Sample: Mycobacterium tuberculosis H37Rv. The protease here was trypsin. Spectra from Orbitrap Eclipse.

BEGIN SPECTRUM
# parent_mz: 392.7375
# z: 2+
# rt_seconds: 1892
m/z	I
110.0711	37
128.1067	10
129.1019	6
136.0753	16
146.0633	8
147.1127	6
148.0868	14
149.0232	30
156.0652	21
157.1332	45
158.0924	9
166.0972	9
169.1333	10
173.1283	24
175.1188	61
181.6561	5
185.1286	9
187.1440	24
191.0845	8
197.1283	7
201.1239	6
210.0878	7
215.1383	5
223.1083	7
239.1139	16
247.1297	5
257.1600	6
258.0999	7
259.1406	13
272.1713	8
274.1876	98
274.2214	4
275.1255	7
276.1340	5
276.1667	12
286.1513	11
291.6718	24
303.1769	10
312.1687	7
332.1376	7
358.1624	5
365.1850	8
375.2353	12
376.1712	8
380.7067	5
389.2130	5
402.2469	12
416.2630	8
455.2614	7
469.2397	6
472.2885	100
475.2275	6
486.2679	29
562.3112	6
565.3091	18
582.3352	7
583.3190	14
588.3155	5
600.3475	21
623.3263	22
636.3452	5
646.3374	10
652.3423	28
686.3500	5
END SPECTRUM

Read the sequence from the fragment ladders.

For precursor m/z 392.7375 and charge 2+: neutral mass 783.460 Da.

We read the y series from the C-terminus, starting from water plus a proton (19.018):
y1 175.1188: +156.1010 = R
y2 276.1667: +101.0479 = T
y3 375.2353: +99.0686 = V
y4 472.2885: +97.0532 = P
y5 600.3475: +128.0590 = Q
From the final y ion to the whole peptide (MH+): 184.12 = a gap, perhaps A + L/I

Reading, N- to C-terminus: [184.12]QPVTR (unresolved stretches are given as masses).

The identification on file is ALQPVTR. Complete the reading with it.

AL weighs 184.121, for the gap of 184.12.
Whole peptide: calculated 783.460 Da, measured 783.460.

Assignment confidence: 0.99
Fragment ions: 472.29 is y4, 175.12 is y1, 157.13 is a2, 291.67 is y5-H2O++, 600.35 is y5, 583.32 is y5-NH3, 259.14 is y2-NH3, 276.17 is y2, 375.24 is y3, 158.09 is y1-NH3, 185.13 is b2, 455.26 is y4-NH3, 582.34 is y5-H2O